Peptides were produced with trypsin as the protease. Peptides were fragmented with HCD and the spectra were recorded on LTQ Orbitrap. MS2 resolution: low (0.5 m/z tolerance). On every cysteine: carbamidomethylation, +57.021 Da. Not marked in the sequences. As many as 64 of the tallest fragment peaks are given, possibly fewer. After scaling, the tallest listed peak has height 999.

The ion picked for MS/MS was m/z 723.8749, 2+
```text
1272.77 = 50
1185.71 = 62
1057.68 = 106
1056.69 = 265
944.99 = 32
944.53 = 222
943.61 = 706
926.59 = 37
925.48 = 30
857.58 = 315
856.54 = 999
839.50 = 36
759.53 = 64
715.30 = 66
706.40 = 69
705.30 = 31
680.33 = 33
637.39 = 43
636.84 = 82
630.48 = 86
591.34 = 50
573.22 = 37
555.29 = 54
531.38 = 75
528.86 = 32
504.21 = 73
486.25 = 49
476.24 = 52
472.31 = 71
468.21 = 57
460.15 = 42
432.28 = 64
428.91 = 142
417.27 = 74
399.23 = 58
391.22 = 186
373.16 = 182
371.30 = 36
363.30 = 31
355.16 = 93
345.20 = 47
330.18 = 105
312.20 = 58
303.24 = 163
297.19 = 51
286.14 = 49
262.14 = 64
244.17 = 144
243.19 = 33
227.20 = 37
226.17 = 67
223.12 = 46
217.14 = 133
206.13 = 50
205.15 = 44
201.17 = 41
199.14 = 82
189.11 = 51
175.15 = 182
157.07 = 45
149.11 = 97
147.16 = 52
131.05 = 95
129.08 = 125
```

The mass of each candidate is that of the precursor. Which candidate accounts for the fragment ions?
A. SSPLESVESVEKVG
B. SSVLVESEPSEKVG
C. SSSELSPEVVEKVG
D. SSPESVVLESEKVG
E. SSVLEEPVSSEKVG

(C)

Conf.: 0.90
Explained peaks: 147.16 = a2 | 175.15 = b2 or y2 | 244.17 = b3-H2O | 262.14 = b3 | 286.14 = y3-NH3 | 303.24 = y3 | 363.30 = a4 | 373.16 = b4-H2O | 391.22 = b4 | 428.91 = y8++ | 432.28 = y4 | 472.31 = y9++ | 476.24 = a5 | 486.25 = b5-H2O | 504.21 = b5 | 528.86 = y10++ | 531.38 = y5 | 573.22 = b6-H2O | 591.34 = b6 | 630.48 = y6 | 636.84 = y12++ or b12++ | 759.53 = y7 | 839.50 = y8-NH3 | 856.54 = y8 | 857.58 = y8 13C | 925.48 = y9-H2O | 926.59 = y9-NH3 | 943.61 = y9 | 944.53 = y9 13C | 1056.69 = y10 | 1057.68 = y10 13C | 1185.71 = y11